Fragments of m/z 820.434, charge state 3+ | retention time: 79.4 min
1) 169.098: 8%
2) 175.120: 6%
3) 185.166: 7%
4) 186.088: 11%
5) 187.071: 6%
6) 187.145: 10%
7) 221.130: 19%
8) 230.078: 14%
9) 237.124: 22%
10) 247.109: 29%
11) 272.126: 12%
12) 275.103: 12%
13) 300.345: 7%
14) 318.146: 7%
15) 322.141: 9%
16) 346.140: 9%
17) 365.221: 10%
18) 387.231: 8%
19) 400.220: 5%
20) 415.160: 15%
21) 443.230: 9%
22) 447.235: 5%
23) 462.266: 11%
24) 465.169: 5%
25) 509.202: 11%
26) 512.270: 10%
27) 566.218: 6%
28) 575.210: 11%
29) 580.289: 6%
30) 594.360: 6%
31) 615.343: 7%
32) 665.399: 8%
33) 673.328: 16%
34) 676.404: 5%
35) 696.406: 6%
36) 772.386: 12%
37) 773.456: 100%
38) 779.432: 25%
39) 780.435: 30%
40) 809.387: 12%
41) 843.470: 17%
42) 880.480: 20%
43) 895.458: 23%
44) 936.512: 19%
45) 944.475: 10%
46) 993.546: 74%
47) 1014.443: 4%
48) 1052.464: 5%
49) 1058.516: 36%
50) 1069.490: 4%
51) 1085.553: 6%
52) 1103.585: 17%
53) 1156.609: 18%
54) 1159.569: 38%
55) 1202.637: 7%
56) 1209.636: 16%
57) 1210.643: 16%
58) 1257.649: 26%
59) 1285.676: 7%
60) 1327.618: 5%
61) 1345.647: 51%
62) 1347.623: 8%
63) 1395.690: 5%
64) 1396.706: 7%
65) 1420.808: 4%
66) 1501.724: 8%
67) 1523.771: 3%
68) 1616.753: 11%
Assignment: EMLKIVEPYVTYGYPTLSTVR (prob. 0.99)
Modifications: none
Chemical formula: C114H179N25O33S
Monoisotopic mass: 2458.2818 Da
Explained intensity: 36%
From protein: 60S ribosomal protein L7, putative (PF3D7_0307200, O97250)
Protein's organism: Plasmodium falciparum
Ion assignments:
* 175.120 = y1
* 318.146 = int GYP
* 322.141 = int TYG
* 387.231 = y7 2+
* 462.266 = y4
* 615.343 = b5
* 676.404 = y6
* 696.406 = b6-H2O
* 773.456 = y7
* 843.470 = b7
* 936.512 = y8
* 993.546 = y9
* 1085.553 = b9-H2O
* 1103.585 = b9
* 1156.609 = y10
* 1202.637 = b10
* 1257.649 = y11
* 1285.676 = b11-H2O
* 1523.771 = b13

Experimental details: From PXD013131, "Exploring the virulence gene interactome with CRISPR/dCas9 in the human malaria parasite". The sample was obtained from Plasmodium falciparum 3D7. Sample details: strain: 3D7. For digestion, trypsin was used. For these measurements the instrument was Q Exactive HF-X and fragmentation was done by HCD.